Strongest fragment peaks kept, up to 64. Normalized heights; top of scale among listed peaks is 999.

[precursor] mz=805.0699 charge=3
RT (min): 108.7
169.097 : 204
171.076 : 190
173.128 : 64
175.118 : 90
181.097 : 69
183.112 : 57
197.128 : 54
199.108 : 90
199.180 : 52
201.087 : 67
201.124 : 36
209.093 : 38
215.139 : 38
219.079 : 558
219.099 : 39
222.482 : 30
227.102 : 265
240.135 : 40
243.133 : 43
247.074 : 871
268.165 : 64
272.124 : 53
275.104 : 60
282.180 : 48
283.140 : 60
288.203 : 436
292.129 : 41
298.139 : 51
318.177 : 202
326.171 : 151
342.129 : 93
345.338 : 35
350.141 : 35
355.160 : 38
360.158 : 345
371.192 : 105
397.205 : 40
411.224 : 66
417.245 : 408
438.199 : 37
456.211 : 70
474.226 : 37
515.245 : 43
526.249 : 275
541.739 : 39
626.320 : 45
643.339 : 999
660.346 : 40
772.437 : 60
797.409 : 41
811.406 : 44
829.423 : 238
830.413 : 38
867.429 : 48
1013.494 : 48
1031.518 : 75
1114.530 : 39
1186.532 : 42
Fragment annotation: 169.097 int(PA), 199.108 int(PE-CO), 209.093 int(PE-H2O), 215.139 int(LE-CO), 219.079 a2, 227.102 int(PE), 243.133 int(LE), 247.074 b2, 282.180 int(LPA), 318.177 y3, 326.171 int(DLP), 360.158 b3, 397.205 int(DLPA), 411.224 int(PALE), 417.245 y4, 526.249 int(PALED), 626.320 y6-NH3, 643.339 y6, 811.406 y7-H2O, 829.423 y7
Possible peptides:
1. DMLIGSTDLPALEDLWPEVGNK 0.90
Mods: none
Chemical formula: C107H169N25O36S
Calculated monoisotopic mass: 2412.1883 Da
Precursor error: -0.2 ppm
Matched intensity: 66%
Bonds covered: 6 of 21
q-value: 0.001
From protein: S1 domain protein (BG04_2958, A0A0B6ANS3)
Observed mass: 2412.188 Da
Order taken from the database: D1-M2, I4-L15, P17-E18, G20-K22

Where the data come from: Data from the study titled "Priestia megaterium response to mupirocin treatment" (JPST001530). Source organism: Priestia megaterium NBRC 15308 = ATCC 14581. The sample: strain: NBRC 15308 (ATCC 14581). Digestion was done with trypsin. MS instrument: Q Exactive.